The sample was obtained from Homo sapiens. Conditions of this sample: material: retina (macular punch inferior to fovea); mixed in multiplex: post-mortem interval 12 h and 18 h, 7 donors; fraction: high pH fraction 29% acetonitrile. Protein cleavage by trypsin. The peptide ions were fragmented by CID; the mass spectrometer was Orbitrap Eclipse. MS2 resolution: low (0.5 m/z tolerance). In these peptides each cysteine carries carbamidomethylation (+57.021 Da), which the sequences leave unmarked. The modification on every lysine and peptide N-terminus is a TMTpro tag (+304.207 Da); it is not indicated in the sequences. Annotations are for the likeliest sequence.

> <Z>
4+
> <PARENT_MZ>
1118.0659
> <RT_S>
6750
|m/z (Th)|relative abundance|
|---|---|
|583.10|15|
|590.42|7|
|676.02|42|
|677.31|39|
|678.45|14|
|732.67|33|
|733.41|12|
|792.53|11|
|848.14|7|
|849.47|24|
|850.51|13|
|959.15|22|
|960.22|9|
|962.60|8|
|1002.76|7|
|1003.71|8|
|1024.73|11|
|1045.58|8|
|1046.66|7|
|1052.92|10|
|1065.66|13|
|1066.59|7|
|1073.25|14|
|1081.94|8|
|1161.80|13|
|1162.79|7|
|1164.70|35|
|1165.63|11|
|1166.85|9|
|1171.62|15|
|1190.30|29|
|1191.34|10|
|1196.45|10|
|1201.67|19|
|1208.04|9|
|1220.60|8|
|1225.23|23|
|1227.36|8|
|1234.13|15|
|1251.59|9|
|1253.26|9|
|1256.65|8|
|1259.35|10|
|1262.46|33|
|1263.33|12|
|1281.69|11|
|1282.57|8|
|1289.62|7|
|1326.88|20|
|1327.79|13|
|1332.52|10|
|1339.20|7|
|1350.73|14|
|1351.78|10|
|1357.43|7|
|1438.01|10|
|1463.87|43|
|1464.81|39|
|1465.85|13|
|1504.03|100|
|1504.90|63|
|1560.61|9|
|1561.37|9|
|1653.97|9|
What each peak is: y3 +PEK (677.31), y4 +D (792.53), y5 +G (849.47), y6 +I (962.60), y13^2+ (848.14), y18^2+ (1081.94), y19^2+ +C (1161.80), y20^2+ +G (1190.30), y22^2+ +GS (1262.46), y23^2+ +E (1326.88), y26^2+ +PWA (1504.03), y27^2+ +L (1560.61), b3 +SVV (590.42), b9 (1164.70), b10 +W (1350.73), b10^2+ (676.02), b11 +L (1463.87), b11^2+ (732.67), y8-17 (1220.60), y22-18^2+ (1253.26), b8 or b18-18^2+ (1065.66), y3 iso1 (678.45), y5 iso1 (850.51), b9 iso1 (1165.63), b10 iso1 (1351.78), b11 iso1 (1464.81)
Assignment: SVVATMGDVWLPWAEGSGCDGPVVLGTEGQFIGDPEK [90%]
Modifications: only the fixed ones | Elemental formula: C187[13C]14H308N44[15N]4O62S2 | Theoretical neutral mass: 4468.2216 Da | Precursor mass error: +2.9 ppm | Bonds covered: 14 of 36 | Species: Homo sapiens